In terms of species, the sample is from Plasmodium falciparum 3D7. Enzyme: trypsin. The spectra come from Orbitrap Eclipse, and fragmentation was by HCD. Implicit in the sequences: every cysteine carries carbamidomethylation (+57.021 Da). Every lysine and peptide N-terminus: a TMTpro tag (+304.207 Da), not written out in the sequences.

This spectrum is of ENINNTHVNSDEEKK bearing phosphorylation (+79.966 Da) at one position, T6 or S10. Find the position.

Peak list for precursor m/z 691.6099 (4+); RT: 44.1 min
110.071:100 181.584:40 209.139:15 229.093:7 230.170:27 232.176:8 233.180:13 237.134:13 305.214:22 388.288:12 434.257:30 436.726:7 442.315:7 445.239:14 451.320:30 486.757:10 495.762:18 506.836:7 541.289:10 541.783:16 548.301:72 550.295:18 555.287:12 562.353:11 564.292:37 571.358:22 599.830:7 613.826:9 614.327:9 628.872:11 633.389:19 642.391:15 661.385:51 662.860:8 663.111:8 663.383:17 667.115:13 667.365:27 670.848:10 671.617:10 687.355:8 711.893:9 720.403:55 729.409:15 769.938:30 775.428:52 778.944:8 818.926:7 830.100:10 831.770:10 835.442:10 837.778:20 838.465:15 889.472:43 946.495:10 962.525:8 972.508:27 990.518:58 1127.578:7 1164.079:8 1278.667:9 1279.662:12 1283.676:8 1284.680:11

Modification site S10, peptide ENINNTHVNS[Phospho]DEEKK. When tested against b7^2+ at 564.292, b9^2+ at 670.848 and b6 at 990.518, the placement at S10 holds and the placement at T6 does not.

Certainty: 99%
Assignments: [(451.320, "y1"), (442.315, "y2^2+"), (506.836, "y3^2+"), (571.358, "y4^2+"), (628.872, "y5^2+"), (818.926, "y8^2+"), (434.257, "b1"), (548.301, "b2"), (661.385, "b3"), (775.428, "b4"), (889.472, "b5"), (990.518, "b6"), (1127.578, "b7"), (564.292, "b7^2+"), (613.826, "b8^2+"), (670.848, "b9^2+"), (562.353, "y4-H2O^2+"), (663.383, "y6-H3PO4^2+"), (720.403, "y7-H3PO4^2+"), (769.938, "y8-H3PO4^2+"), (838.465, "y9-H3PO4^2+"), (972.508, "b6-H2O"), (555.287, "b7-H2O^2+"), (633.389, "a3"), (962.525, "a6"), (667.115, "p-H3PO4^4+"), (687.355, "p-NH3^4+"), (209.139, "internal HV-CO"), (229.093, "internal NN"), (237.134, "internal HV"), (110.071, "imm. H"), (305.214, "whole tag"), (614.327, "b8^2+ isotope"), (667.365, "p-H3PO4^4+ isotope")]